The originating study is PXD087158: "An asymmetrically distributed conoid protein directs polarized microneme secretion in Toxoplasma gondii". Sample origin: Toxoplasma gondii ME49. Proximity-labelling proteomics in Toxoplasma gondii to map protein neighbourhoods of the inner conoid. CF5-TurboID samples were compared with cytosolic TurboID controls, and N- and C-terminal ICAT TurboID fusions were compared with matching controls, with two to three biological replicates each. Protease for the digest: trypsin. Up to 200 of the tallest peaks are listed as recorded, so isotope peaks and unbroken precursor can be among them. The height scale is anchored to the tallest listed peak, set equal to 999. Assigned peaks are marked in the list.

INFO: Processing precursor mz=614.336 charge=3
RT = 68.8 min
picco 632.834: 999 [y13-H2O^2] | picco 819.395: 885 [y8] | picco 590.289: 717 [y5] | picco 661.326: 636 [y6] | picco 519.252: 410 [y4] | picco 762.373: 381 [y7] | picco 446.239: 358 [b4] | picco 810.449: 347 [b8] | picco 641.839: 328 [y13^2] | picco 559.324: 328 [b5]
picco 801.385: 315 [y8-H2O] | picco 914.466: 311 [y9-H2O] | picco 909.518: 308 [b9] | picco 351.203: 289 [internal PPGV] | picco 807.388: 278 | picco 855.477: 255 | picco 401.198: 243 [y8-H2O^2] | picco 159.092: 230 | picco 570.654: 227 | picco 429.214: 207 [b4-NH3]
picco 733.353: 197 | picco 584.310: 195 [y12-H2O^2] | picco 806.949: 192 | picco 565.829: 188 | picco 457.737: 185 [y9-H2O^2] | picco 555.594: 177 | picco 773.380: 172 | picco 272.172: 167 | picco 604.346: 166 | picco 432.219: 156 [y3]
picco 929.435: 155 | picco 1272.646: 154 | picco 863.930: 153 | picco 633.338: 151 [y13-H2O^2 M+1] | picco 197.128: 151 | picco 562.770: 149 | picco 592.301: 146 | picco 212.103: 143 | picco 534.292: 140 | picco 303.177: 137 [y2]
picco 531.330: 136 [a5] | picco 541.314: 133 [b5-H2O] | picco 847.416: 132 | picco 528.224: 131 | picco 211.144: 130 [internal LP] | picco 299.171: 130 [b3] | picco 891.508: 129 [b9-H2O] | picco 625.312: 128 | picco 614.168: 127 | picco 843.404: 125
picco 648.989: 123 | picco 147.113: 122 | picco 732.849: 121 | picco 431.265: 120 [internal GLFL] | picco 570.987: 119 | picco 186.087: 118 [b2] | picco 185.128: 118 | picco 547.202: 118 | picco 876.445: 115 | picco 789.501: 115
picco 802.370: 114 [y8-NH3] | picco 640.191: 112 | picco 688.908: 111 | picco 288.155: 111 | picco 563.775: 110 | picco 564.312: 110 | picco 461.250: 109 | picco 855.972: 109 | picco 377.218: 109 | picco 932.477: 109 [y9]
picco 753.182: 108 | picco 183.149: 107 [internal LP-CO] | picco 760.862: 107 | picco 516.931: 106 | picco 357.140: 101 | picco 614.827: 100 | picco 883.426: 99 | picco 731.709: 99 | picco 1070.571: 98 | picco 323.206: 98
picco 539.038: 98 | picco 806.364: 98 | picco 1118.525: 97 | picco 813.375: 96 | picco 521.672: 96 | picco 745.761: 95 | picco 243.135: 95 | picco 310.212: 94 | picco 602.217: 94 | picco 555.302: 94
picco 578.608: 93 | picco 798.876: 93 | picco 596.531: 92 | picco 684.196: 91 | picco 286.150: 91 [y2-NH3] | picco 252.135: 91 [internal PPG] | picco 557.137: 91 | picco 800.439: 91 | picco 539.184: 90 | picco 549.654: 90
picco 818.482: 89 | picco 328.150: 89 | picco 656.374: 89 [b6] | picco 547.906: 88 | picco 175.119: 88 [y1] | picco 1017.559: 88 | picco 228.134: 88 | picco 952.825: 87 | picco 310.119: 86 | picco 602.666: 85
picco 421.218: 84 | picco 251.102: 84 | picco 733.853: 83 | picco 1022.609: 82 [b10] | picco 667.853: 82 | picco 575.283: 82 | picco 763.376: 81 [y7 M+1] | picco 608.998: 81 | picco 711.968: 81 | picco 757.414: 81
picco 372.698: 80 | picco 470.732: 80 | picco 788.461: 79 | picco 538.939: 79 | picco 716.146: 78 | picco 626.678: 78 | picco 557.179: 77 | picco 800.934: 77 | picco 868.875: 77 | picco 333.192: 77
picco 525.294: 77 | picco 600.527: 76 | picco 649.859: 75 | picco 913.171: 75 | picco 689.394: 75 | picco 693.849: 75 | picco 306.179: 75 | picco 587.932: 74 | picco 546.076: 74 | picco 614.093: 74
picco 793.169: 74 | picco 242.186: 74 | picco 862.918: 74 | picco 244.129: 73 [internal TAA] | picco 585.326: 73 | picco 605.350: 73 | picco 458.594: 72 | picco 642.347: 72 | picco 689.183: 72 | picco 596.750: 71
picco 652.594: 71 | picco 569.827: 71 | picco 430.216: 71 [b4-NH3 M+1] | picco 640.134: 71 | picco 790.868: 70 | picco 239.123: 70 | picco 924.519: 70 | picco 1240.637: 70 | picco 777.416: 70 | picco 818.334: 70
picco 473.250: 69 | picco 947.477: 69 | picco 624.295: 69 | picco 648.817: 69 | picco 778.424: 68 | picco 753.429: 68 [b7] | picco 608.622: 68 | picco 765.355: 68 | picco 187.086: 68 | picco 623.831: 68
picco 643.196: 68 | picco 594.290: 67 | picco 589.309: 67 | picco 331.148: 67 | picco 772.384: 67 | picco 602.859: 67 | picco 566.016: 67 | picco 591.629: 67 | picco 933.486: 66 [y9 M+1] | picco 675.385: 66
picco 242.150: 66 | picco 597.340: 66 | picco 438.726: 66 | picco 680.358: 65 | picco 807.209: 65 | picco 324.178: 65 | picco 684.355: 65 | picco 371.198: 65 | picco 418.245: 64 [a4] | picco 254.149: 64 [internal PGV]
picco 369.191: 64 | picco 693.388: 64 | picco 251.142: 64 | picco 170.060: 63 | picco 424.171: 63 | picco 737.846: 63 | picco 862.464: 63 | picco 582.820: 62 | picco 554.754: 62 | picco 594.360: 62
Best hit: QGLFLPPGVLGTAASEQR (very strong)
Modifications: none; Molecular formula: C82H133N23O25; Matched intensity: 40%; Cleavages seen: 16 of 17; Taxon: Toxoplasma gondii; Observed mass: 1839.986 Da